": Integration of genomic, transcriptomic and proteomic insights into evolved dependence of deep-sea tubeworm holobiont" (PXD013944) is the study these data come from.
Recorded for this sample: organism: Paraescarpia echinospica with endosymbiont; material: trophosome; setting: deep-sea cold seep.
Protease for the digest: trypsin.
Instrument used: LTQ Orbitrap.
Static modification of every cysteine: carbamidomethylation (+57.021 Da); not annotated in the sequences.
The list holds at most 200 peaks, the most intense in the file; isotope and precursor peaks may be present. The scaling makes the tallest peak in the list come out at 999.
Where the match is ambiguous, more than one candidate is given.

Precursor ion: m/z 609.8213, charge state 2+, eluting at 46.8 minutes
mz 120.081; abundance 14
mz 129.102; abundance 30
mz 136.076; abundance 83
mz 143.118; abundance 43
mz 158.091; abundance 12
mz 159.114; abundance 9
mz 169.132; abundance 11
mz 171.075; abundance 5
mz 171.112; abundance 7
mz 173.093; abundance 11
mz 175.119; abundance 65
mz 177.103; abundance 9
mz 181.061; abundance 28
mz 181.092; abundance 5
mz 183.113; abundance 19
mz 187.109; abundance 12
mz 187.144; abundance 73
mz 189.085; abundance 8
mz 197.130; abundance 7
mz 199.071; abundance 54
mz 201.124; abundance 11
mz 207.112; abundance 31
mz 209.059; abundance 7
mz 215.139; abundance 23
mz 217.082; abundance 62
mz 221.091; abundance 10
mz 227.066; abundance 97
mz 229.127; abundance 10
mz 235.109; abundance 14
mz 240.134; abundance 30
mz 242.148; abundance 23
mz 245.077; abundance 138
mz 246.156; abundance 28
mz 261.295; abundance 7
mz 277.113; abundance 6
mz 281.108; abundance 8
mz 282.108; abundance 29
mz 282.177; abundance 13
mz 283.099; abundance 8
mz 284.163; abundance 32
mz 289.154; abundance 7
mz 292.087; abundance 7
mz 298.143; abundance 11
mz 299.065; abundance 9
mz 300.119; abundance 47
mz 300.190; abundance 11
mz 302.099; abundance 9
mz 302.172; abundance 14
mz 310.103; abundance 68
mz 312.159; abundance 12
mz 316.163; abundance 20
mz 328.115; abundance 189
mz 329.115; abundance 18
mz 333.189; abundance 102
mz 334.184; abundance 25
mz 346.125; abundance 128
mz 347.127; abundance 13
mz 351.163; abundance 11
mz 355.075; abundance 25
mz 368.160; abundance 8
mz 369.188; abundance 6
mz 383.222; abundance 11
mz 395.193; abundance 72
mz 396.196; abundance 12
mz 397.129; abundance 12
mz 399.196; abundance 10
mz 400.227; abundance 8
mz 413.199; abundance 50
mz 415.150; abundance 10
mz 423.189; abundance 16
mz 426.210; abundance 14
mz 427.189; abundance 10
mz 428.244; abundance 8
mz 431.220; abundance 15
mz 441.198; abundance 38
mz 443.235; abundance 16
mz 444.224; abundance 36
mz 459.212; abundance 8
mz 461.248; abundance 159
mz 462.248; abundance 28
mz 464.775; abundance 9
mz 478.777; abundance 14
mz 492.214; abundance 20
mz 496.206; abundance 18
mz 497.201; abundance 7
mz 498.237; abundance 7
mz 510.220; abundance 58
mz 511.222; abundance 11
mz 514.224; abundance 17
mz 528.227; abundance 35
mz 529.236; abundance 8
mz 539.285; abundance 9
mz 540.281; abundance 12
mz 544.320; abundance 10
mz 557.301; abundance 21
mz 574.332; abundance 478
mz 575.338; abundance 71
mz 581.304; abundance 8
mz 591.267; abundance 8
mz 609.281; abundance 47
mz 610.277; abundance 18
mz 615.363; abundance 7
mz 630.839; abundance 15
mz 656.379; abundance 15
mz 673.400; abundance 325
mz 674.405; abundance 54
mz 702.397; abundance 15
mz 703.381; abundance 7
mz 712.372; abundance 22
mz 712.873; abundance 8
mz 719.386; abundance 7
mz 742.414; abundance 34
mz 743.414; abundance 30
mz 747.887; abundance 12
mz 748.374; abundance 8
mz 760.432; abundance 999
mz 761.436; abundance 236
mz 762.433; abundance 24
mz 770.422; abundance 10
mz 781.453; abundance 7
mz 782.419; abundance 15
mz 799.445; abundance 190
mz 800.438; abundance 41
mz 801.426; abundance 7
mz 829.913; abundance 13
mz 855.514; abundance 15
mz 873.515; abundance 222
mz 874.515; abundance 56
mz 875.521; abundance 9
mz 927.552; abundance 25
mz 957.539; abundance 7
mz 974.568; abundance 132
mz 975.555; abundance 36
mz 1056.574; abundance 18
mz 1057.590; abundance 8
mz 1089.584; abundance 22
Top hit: EDTLSVLQSAR
Probability: 0.99
Alternatives: none found
Elemental formula: C50H87N15O20; Mass error: +2.4 ppm; Explained intensity: 71%; Bond coverage: 10 of 10; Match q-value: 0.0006; Observed mass: 1217.628 Da
Assignments: 175.12 = y1 | 246.16 = y2 | 333.19 = y3 | 461.25 = y4 | 574.33 = y5 | 673.40 = y6 | 760.43 = y7 | 873.52 = y8 | 974.57 = y9 | 1089.58 = y10 | 245.08 = b2 | 346.13 = b3 | 459.21 = b4 | 158.09 = y1-NH3 | 229.13 = y2-NH3 | 316.16 = y3-NH3 | 443.24 = y4-H2O | 444.22 = y4-NH3 | 557.30 = y5-NH3 | 656.38 = y6-NH3 | 742.41 = y7-H2O | 855.51 = y8-H2O | 957.54 = y9-NH3 | 478.78 = y9-H2O 2+ | 227.07 = b2-H2O | 328.12 = b3-H2O | 441.20 = b4-H2O | 528.23 = b5-H2O | 217.08 = a2 | 159.11 = internal SV-CO | 183.11 = internal LS-H2O | 187.11 = internal SV | 187.14 = internal TL-CO | 197.13 = internal TL-H2O | 201.12 = internal LS | 215.14 = internal TL | 242.15 = internal LQ | 284.16 = internal TLS-H2O | 300.19 = internal LSV | 302.17 = internal TLS | 329.12 = b3-H2O 13C | 347.13 = b3 13C | 462.25 = y4 13C | 575.34 = y5 13C | 674.41 = y6 13C | 743.41 = y7-H2O 13C | 761.44 = y7 13C | 762.43 = y7 13C2 | 874.52 = y8 13C | 875.52 = y8 13C2
Another precursor seems to contribute: GIYAYGFEKPSAIQQR (3+, m/z 609.99): 171.11 = b2 | 544.32 = y4 | 615.36 = y5 | 799.45 = y7 | 1056.57 = y9